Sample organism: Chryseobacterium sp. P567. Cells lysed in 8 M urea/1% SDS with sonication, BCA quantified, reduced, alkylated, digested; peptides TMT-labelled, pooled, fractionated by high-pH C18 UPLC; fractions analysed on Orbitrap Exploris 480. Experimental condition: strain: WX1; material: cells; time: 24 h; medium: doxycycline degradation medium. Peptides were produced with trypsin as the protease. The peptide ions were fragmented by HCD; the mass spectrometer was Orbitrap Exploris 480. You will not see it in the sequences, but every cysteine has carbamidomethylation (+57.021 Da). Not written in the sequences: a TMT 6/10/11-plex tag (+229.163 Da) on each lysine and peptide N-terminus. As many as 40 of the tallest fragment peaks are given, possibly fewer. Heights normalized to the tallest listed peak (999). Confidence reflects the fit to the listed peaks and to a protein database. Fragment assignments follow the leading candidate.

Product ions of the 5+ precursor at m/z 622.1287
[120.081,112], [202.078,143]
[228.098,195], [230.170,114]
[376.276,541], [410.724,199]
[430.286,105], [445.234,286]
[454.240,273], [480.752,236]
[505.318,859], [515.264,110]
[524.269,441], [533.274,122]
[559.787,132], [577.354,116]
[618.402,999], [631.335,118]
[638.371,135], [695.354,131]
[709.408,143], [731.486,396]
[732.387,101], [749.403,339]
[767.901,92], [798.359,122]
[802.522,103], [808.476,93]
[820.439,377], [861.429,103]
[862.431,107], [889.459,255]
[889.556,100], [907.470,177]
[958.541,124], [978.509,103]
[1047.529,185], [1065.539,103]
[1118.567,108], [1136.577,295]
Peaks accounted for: [(376.276, "y1 +K"), (695.354, "b10++"), (1065.539, "y18-NH3++"), (120.081, "F immonium"), (230.170, "cleaved tag")]
Sequences that fit:
  GFLHLYN[+0.9840]GQEAIPAGFTHAM[+15.9949]DLTK	0.25
  something else	0.75
Precursor neutral mass: 3105.607 Da